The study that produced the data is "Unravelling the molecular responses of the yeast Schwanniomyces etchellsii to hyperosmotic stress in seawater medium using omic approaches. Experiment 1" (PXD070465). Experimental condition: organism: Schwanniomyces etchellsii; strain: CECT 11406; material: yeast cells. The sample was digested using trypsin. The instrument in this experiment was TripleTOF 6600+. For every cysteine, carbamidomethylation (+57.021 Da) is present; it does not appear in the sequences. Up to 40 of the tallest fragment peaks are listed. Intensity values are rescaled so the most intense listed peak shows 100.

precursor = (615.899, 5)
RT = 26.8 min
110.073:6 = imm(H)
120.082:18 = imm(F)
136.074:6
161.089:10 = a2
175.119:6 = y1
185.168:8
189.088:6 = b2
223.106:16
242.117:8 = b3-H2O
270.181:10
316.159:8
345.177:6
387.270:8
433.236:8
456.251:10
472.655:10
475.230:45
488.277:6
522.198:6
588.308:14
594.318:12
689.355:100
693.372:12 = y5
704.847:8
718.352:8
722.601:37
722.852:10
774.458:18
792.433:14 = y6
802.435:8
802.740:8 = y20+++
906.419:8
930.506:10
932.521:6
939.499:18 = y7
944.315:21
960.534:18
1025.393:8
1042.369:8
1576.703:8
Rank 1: STAGDTHLGGEDFDNRLVNHFVNEFKR
Estimated probability: 60%
Other possibilities: none close